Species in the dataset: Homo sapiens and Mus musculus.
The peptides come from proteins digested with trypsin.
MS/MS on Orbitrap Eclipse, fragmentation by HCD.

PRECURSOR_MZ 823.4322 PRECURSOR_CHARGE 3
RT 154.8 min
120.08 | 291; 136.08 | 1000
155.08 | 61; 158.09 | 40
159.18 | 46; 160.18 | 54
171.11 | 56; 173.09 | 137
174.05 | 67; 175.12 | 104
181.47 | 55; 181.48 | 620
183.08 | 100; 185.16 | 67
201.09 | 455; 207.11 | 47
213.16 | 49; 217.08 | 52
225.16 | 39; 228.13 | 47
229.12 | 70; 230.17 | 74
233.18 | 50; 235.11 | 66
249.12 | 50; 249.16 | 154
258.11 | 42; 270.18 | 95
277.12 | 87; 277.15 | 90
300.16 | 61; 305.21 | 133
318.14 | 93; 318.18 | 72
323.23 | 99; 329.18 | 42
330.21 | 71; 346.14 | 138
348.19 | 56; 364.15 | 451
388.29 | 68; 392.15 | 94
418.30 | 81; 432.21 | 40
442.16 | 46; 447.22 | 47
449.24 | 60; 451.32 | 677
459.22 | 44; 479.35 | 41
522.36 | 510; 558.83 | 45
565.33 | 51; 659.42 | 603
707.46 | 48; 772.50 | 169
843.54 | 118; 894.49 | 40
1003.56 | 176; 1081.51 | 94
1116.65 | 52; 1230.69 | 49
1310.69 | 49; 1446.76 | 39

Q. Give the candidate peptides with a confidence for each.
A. EAYLVGLFEDTNLC(cam)AIHAK(tmtpro) - firm, 99%

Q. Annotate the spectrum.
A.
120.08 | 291 immonium F; 136.08 | 1000 immonium Y
155.08 | 61 unknown; 158.09 | 40 unknown
159.18 | 46 unknown; 160.18 | 54 unknown
171.11 | 56 internal-GL; 173.09 | 137 a2
174.05 | 67 unknown; 175.12 | 104 unknown
181.47 | 55 unknown; 181.48 | 620 unknown
183.08 | 100 b2-18; 185.16 | 67 internal-LV-28
201.09 | 455 b2; 207.11 | 47 internal-AY-28
213.16 | 49 internal-LV; 217.08 | 52 internal-DT
225.16 | 39 unknown; 228.13 | 47 internal-NL
229.12 | 70 unknown; 230.17 | 74 unknown
233.18 | 50 unknown; 235.11 | 66 internal-AY
249.12 | 50 internal-FE-28; 249.16 | 154 internal-YL-28
258.11 | 42 unknown; 270.18 | 95 internal-LVG
277.12 | 87 internal-FE; 277.15 | 90 internal-YL
300.16 | 61 unknown; 305.21 | 133 whole tag
318.14 | 93 unknown; 318.18 | 72 internal-GLF
323.23 | 99 unknown; 329.18 | 42 internal-TNL
330.21 | 71 y3^2; 346.14 | 138 b3-18
348.19 | 56 internal-AYL; 364.15 | 451 b3
388.29 | 68 unknown; 392.15 | 94 internal-FED
418.30 | 81 unknown; 432.21 | 40 unknown
442.16 | 46 unknown; 447.22 | 47 internal-GLFE
449.24 | 60 unknown; 451.32 | 677 y1
459.22 | 44 b4-18; 479.35 | 41 unknown
522.36 | 510 y2; 558.83 | 45 y7^2
565.33 | 51 unknown; 659.42 | 603 y3
707.46 | 48 unknown; 772.50 | 169 y4
843.54 | 118 y5; 894.49 | 40 unknown
1003.56 | 176 y6; 1081.51 | 94 unknown
1116.65 | 52 y7; 1230.69 | 49 y8
1310.69 | 49 unknown; 1446.76 | 39 y10